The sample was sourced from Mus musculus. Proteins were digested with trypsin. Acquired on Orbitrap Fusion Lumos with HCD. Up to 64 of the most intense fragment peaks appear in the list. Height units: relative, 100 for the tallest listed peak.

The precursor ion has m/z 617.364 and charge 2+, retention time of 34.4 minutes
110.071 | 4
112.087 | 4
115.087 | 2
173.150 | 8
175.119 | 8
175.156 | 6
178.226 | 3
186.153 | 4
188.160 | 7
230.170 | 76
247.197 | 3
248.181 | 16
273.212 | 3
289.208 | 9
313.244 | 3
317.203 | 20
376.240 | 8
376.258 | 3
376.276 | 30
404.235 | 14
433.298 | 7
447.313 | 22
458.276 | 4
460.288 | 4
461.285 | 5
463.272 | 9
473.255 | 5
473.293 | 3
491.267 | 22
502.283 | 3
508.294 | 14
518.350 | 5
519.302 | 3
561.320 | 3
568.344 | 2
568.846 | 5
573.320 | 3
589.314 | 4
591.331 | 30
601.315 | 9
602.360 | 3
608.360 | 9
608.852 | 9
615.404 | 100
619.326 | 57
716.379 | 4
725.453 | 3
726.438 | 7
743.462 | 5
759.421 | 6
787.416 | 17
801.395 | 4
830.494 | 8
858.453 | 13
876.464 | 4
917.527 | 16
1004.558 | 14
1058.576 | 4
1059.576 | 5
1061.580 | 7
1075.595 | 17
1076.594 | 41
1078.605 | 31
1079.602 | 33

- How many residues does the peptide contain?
  It has 8 residues.

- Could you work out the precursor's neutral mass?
  From (m/z − 1.00728) × 2 we get 1232.713 Da.

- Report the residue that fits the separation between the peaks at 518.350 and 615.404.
  Subtraction gives 97.054, which matches the residue mass of proline (P) (97.053).

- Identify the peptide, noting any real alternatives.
  (+229.16)-SSSQPAAK(+229.16), probability 0.99

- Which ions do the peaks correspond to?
  - whole tag, 230.170
- a(1), 289.208
- b(1), 317.203
- a(2), 376.240
- y(1), 376.276
- b(2), 404.235
- y(2), 447.313
- a(3), 463.272
- b(3)-H2O, 473.255
- b(3), 491.267
- y(3), 518.350
- a(4), 591.331
- b(4)-H2O, 601.315
- precursor-H2O^2, 608.360
- precursor-NH3^2, 608.852
- y(4), 615.404
- b(4), 619.326
- b(5), 716.379
- y(5)-NH3, 726.438
- y(5), 743.462
- a(6), 759.421
- b(6), 787.416
- y(6), 830.494
- b(7), 858.453
- y(7), 917.527

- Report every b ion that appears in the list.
  b1, b2, b3, b4, b5, b6 and b7.